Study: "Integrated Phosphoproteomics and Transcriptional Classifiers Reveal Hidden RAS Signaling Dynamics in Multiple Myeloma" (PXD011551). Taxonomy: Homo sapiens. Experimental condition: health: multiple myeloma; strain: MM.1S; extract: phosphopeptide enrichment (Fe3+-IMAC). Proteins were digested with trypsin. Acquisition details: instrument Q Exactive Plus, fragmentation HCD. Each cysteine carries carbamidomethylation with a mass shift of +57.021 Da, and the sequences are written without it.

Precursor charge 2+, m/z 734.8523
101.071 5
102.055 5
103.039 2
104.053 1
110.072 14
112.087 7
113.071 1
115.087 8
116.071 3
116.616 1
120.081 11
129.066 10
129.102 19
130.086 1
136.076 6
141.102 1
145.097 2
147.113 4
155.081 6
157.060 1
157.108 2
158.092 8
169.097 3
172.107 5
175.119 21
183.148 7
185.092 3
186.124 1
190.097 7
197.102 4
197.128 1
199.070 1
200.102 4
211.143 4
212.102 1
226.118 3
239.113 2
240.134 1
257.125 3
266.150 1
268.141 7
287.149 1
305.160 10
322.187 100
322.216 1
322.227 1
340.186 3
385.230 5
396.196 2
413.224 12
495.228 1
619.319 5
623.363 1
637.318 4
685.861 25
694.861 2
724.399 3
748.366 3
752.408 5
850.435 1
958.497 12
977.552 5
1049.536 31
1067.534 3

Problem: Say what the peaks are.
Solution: y1 +R at 175.119, y2 +F at 322.187, b2 +GA at 129.066, b3 +A at 200.102, b4 +G at 257.125, b5 +R at 413.224, b7 +PL at 623.363, b8 +E at 752.408, y1-H2O at 157.108, y1-NH3 at 158.092, y2-NH3 at 305.160, y5-H3PO4 at 619.319, y6-H3PO4 at 748.366, y8-H3PO4 at 958.497, b4-H2O at 239.113, b5-NH3 at 396.196, b11-H3PO4 at 1049.536, a2 at 101.071, a3 at 172.107, a5 at 385.230, precursor-H3PO4^2+ at 685.861, internal PL-CO at 183.148, internal PL at 211.143, internal PLE at 340.186, imm(E) at 102.055, imm(R-NH3) at 112.087, imm(F) at 120.081

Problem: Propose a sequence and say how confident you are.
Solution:
1. GAAGRPLELS(ph)DFR 99%

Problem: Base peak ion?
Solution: Peak m/z 322.187 -> y2: the last 2 residues (FR), charge 1+.

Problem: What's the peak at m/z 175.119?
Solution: m/z 175.119 represents y1, namely the last residue (R), charge 1+.